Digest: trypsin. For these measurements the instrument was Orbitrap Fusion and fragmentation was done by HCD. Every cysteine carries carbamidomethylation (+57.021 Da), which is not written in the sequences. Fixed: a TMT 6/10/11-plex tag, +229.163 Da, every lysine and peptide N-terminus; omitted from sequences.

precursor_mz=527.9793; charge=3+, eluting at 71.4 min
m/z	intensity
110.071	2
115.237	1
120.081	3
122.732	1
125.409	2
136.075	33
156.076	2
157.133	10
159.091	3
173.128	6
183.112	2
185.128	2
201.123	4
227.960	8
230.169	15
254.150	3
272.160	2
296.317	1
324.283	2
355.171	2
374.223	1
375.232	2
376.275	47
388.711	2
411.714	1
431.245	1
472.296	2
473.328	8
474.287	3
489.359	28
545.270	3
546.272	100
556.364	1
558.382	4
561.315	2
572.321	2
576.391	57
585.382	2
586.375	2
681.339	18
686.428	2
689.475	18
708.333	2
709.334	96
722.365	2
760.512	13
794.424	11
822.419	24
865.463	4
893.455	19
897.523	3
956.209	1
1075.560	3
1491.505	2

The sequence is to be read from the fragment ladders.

The neutral mass is 1580.916 Da for the 3+ precursor at m/z 527.9793.

y fragments, read from the C-terminus, starting with one water and one proton (19.018):
y1 376.275: +357.257 = K(+229.16)
y2 489.359: +113.084 = L/I
y3 576.391: +87.032 = S
y4 689.475: +113.084 = L/I
y5 760.512: +71.037 = A
End of the y ladder to MH+: 821.41 = a gap, left open

We read the b series from the N-terminus, starting from a proton (1.007):
b2 374.223: +373.216 = a gap that may be G + S, after taking off the terminal +229.16 (this step gives no order)
b3 431.245: +57.022 = G
b4 546.272: +115.027 = D
b5 709.334: +163.062 = Y
b6 822.419: +113.085 = L/I
b7 893.455: +71.036 = A

These singly charged ions give only part of the sequence: <373.216>GDYLALSLK. Any L could be I.

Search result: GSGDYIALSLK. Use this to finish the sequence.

- (+229.16)-GS: calculated 373.216, observed 373.216
The whole peptide comes to 1580.918 Da, against 1580.916 measured.

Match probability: 0.99
Explained peaks: 376.275 is y1, 489.359 is y2, 576.391 is y3, 689.475 is y4, 760.512 is y5, 374.223 is b2, 431.245 is b3, 546.272 is b4, 709.334 is b5, 822.419 is b6, 893.455 is b7, 558.382 is y3-H2O, 1075.560 is b9-H2O, 681.339 is a5, 794.424 is a6, 865.463 is a7, 157.133 is int(IA-CO), 173.128 is int(LS-CO), 183.112 is int(LS-H2O), 185.128 is int(IA), 201.123 is int(LS), 254.150 is int(ALS-H2O), 272.160 is int(ALS), 136.075 is Imm-Y, 230.169 is cleaved tag